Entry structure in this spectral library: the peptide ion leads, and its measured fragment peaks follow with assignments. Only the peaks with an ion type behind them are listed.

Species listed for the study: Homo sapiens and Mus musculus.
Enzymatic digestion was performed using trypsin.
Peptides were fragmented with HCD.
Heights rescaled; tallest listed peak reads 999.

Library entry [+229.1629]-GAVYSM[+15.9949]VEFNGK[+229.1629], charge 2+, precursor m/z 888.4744
856.4736=999 [parent-CH4SO^2]
230.1695=710 [cleaved tag]
358.2285=542 [b2]
457.2970=506 [b3]
429.3019=373 [a3]
620.3603=255 [b4]
707.3920=240 [b5]
433.2968=228 [y2]
330.2332=226 [a2]
694.4073=225 [y4]
1018.5383=187 [b8-CH4SO]
790.4296=181 [b6-CH4SO]
376.2752=175 [y1]
547.3397=165 [y3]
287.1909=163 [b1]
823.4488=153 [y5]
1092.5854=150 [y8-CH4SO]
592.3649=147 [a4]
1255.6512=130 [y9-CH4SO]
679.3969=121 [a5]
1005.5565=104 [y7-CH4SO]
922.5176=102 [y6]
1279.6499=54 [b10-CH4SO]
1165.6117=52 [b9-CH4SO]
259.1965=47 [a1]
854.4271=37 [b6]
805.4456=36 [y5-H2O]
677.3829=28 [y4-NH3]
689.3849=27 [b5-H2O]
530.3134=27 [y3-NH3]
602.3533=23 [b4-H2O]
Posterior probability: 0.99

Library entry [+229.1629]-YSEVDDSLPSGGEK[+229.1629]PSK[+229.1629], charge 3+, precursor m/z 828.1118
230.1698=999 [cleaved tag]
560.3621=348 [y3]
609.3085=234 [b3]
939.4354=230 [b6 isotope]
938.4365=207 [b6]
1025.4673=155 [b7]
376.2767=154 [y1]
393.2346=141 [b1]
1345.7936=121 [y9 isotope]
672.9025=119 [y9^2]
365.2383=104 [a1]
1344.7990=102 [y9]
480.2652=91 [b2]
785.4332=76 [internal-PSGGEK[+229.1629]]
823.4064=76 [b5]
708.3763=53 [b4]
581.3165=48 [a3]
1007.4427=43 [b7-H2O]
459.3122=42 [y4^2]
1138.5438=39 [b8]
463.3070=38 [y2]
1160.7065=32 [y7]
552.3436=32 [y6^2]
316.1495=26 [internal-SEV]
136.0748=24 [immonium Y]
Posterior probability: 0.99

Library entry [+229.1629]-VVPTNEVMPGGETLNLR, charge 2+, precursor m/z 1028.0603
329.2380=999 [b1]
230.1698=835 [cleaved tag]
1627.7897=684 [y15]
428.3060=623 [b2]
301.2433=479 [a1]
956.5112=249 [y9]
400.3109=178 [a2]
1099.5935=158 [b8]
1726.8517=133 [y16]
1087.5511=130 [y10]
175.1186=125 [y1]
968.5484=114 [b7]
442.1902=113 [internal-PTNE]
616.3730=111 [y5]
1186.6129=87 [y11]
541.2595=79 [internal-PTNEV]
1429.7062=74 [y13]
1315.6562=72 [y12]
869.4823=71 [b6]
939.4853=70 [y9-NH3]
341.1427=67 [internal-PGGE]
1609.7565=64 [y15-H2O]
385.2180=63 [y3-NH3]
859.4533=48 [y8]
1530.7621=40 [y14]
1610.7850=34 [y15-NH3]
1412.6907=33 [y13-NH3]
938.4940=33 [y9-H2O]
Posterior probability: 0.99